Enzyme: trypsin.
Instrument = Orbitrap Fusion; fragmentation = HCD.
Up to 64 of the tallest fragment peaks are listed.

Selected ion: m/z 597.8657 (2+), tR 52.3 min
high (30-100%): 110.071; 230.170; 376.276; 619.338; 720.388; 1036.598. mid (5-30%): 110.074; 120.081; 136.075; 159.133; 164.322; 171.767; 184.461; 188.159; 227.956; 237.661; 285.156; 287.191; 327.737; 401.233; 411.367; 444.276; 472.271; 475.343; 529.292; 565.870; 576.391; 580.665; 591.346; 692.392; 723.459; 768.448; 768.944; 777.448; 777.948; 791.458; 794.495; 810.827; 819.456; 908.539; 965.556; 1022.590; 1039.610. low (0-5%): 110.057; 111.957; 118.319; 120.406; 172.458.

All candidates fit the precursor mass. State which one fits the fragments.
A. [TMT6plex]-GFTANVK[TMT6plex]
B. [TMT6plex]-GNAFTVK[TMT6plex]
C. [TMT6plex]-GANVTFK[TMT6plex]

B, which is [TMT6plex]-GNAFTVK[TMT6plex]. Matches among the b and y ions: 6 for A, 12 for B and 6 for C.

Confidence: confident
Ion assignments: 120.081: imm. F; 230.170: tag ion; 287.191: b1; 376.276: y1; 401.233: b2; 444.276: a3; 472.271: b3; 475.343: y2; 576.391: y3; 591.346: a4; 619.338: b4; 692.392: a5; 720.388: b5; 723.459: y4; 791.458: a6; 794.495: y5; 819.456: b6; 908.539: y6